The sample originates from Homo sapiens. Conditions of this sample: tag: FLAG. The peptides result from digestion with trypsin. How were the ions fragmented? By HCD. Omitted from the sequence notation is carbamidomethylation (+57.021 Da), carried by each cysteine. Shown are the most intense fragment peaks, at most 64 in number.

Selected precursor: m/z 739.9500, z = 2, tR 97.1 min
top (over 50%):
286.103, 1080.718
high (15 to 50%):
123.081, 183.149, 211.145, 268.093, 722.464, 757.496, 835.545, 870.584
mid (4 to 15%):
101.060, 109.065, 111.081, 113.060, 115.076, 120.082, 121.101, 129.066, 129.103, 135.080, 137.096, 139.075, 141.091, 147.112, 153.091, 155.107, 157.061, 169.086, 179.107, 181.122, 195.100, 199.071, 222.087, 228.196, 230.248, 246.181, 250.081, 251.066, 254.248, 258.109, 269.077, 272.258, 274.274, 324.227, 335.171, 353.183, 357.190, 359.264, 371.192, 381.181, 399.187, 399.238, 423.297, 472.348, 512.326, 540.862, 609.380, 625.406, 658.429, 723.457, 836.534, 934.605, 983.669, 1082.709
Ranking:
- (ac)-ENLPLIVWLLVK (confidence 0.90)
Precursor error: -3.6 ppm
Matched intensity: 58%
Cleavages seen: 10 of 11
Source protein: Dolichol-phosphate mannosyltransferase subunit 1 (DPM1, O60762)
Protein positions: 38-49
Observed mass: 1477.885 Da
Order taken from the database: E1-N2
Interpreted peaks: y1 +K at 147.112; y2 +V at 246.181; y3 +L at 359.264; y4 +L at 472.348; y5 +W at 658.429; y6 +V at 757.496; y7 +I at 870.584; y8 +L at 983.669; y9 +P at 1080.718; y9^2 at 540.862; b2 +(ac)-EN at 286.103; b3 +L at 399.187; y1-H2O at 129.103; b2-H2O at 268.093; b2-NH3 at 269.077; b3-H2O at 381.181; a2 at 258.109; a3 at 371.192; internal LP-CO at 183.149; internal LP at 211.145; internal LPL at 324.227; internal IVW at 399.238; internal PLIV at 423.297; internal LIVW at 512.326; internal PLIVW at 609.380; internal PLIVWL at 722.464